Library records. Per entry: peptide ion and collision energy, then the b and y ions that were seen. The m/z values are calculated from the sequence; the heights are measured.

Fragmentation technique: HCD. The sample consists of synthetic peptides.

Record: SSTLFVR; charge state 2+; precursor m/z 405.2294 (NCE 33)
175.071 17 b2
175.119 42 y1
267.674 5 y4²⁺
274.187 19 y2
276.119 3 b3
421.256 100 y3
534.340 70 y4
635.388 61 y5
722.420 10 y6

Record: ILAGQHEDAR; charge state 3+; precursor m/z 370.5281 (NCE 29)
175.119 12 y1
227.175 10 b2
246.156 100 y2
314.146 39 y5²⁺
361.183 12 y3
378.175 1 y6²⁺
406.686 23 y7²⁺
442.204 47 y8²⁺
490.226 27 y4
498.746 11 y9²⁺
627.284 48 y5
755.343 4 y6
812.365 18 y7
883.402 6 y8

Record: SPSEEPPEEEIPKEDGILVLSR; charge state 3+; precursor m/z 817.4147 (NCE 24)
175.119 1 y1
185.092 9 b2
262.151 1 y2
272.124 3 b3
375.235 1 y3
401.167 9 b4
474.303 1 y4
530.209 34 b5
587.388 2 y5
613.859 16 y11²⁺
627.262 1 b6
670.401 3 y12²⁺
734.922 1 y13²⁺
757.493 3 y7
789.862 1 b14²⁺
799.443 2 y14²⁺
847.376 1 b15²⁺
853.357 1 b8
872.520 2 y8
912.491 8 y16²⁺
961.017 100 y17²⁺
982.400 1 b9
988.970 1 b18²⁺
1001.563 1 y9
1025.539 14 y18²⁺
1038.505 1 b19²⁺
1090.060 6 y19²⁺
1111.443 2 b10
1129.658 1 y10
1133.576 15 y20²⁺
1224.527 5 b11
1226.710 5 y11
1339.794 1 y12

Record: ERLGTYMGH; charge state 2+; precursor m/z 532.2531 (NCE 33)
156.077 100 y1
213.098 37 y2
344.139 4 y3
467.732 6 y8²⁺
557.304 5 b5
720.367 8 b6
851.408 11 b7
908.429 34 b8

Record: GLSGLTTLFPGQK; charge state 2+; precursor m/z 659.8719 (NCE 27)
147.113 5 y1
171.113 26 b2
258.145 20 b3
275.171 2 y2
315.166 19 b4
332.193 5 y3
345.203 1 y6²⁺
395.727 1 y7²⁺
428.250 20 b5
429.246 100 y4
446.250 2 y8²⁺
502.792 1 y9²⁺
529.298 6 b6
531.303 1 y10²⁺
574.819 2 y11²⁺
576.314 35 y5
630.346 2 b7
631.361 1 y12²⁺
689.398 15 y6
743.430 2 b8
790.446 25 y7
890.498 2 b9
891.493 52 y8
987.551 1 b10
1004.578 5 y9
1044.572 1 b11
1061.599 9 y10
1148.631 10 y11
1172.631 1 b12

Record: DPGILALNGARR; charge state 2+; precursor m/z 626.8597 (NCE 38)
175.119 10 y1
213.087 5 b2
270.108 13 b3
343.706 1 y6²⁺
379.225 1 y7²⁺
383.193 3 b4
435.767 2 y8²⁺
459.279 1 y4
492.309 1 y9²⁺
496.277 2 b5
520.820 3 y10²⁺
567.314 1 b6
569.346 100 y11²⁺
573.322 2 y5
680.398 1 b7
686.406 3 y6
757.443 5 y7
870.527 5 y8
983.611 1 y9
1040.632 1 y10
1078.600 1 b11

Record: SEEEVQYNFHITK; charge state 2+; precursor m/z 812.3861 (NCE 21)
147.113 15 y1
217.082 29 b2
248.160 51 y2
346.124 25 b3
361.245 25 y3
475.167 72 b4
498.303 32 y4
574.235 51 b5
575.306 6 y9²⁺
639.828 19 y10²⁺
645.372 16 y5
702.294 20 b6
704.349 74 y11²⁺
739.333 2 b12²⁺
759.415 42 y6
768.870 4 y12²⁺
865.357 17 b7
922.478 75 y7
979.400 7 b8
1050.537 100 y8
1126.469 11 b9
1149.605 42 y9
1263.528 17 b10
1278.648 16 y10
1376.612 31 b11
1407.690 10 y11
1477.659 9 b12

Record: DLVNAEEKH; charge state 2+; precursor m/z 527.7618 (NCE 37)
156.077 71 y1
229.118 100 b2
284.172 25 y2
307.151 2 y5²⁺
328.187 8 b3
364.172 8 y6²⁺
413.214 15 y3
413.706 8 y7²⁺
442.230 1 b4
470.248 1 y8²⁺
513.267 2 b5
542.257 11 y4
613.294 24 y5
727.337 42 y6
826.405 19 y7